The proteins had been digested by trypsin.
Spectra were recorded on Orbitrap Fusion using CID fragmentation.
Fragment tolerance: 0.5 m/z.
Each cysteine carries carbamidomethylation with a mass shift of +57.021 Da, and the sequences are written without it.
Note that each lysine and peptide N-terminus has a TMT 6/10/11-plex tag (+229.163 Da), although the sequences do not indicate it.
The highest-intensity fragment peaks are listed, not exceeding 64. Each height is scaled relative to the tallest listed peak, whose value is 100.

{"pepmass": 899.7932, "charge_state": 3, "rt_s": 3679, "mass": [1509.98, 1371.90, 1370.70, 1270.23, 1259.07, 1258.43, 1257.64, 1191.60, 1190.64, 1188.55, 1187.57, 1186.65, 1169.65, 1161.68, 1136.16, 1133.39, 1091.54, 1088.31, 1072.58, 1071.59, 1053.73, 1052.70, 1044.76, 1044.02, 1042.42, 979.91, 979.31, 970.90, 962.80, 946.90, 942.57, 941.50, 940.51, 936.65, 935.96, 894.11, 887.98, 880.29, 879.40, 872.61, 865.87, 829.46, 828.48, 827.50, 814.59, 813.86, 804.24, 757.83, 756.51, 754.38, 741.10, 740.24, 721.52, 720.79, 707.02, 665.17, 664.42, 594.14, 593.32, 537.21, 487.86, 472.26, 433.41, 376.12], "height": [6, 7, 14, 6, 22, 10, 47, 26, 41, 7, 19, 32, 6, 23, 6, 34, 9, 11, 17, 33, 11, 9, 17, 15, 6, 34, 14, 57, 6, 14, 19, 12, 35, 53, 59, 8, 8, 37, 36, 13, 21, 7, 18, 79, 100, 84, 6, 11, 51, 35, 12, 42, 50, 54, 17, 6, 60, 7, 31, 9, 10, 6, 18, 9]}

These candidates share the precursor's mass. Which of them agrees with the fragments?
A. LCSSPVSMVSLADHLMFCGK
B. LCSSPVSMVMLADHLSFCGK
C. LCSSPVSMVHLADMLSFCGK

Candidate C, LCSSPVSMVHLADMLSFCGK. Matching the b and y ions to the spectrum gives 13 for A, 17 for B and 25 for C.

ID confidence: 0.99
Peaks accounted for:
813.86  b13++
827.50  y5
664.42  b10++
935.96  b15++
720.79  b11++
756.51  b12++
1257.64  y9
740.24  y4
1190.64  b9
879.40  b14++
940.51  y6
754.38  y11++
979.91  b16++
1133.39  b18++
1071.59  y7
1186.65  y8
593.32  y3
1191.60  b9 iso1
1161.68  b19++
942.57  b7-H2O
1187.57  y8 iso1
828.48  y5 iso1
433.41  y2
1072.58  y7 iso1
1044.02  b17-H2O++
1370.70  y10
741.10  y4 iso1
941.50  y6 iso1
1091.54  b8
894.11  prec-H2O+++
594.14  y3 iso1
1371.90  y10 iso1
962.80  y15++
804.24  y12++